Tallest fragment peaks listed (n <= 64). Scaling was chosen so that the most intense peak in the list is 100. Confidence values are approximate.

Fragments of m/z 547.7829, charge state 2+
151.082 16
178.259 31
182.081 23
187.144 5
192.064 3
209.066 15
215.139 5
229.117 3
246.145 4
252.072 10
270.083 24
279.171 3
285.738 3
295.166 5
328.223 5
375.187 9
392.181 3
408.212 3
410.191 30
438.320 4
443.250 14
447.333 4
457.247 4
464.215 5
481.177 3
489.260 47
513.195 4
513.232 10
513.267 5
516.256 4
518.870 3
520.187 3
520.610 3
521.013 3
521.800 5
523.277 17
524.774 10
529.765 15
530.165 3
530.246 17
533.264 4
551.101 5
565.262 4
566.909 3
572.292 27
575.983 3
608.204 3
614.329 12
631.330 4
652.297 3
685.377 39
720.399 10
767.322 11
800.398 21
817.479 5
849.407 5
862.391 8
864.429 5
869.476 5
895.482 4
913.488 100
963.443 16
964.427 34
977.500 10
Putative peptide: LLDTELDLY, probability 98%
Mods: none
Bonds covered: 5 of 8
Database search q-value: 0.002
From protein: RNA-binding protein 26 (RBM26, Q5T8P6)
Protein positions: 814-822
Taxon: Homo sapiens
Measured neutral mass: 1093.551 Da
Order not fixed by the main ion series: L1-T4
Annotation: 182.08 = y1; 295.17 = y2; 392.18 = y3-H2O; 410.19 = y3; 443.25 = b4; 523.28 = y4; 572.29 = b5; 685.38 = b6; 800.40 = b7; 895.48 = b8-H2O; 913.49 = b8

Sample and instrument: The origin of the sample is Homo sapiens. Recorded for this sample: material: brain tumor tissue; clinical group: medulloblastoma; extract: HLA class I immunoprecipitation (W6/32). No protease step here; the peptides were measured undigested. Acquired on Orbitrap Fusion Lumos with CID.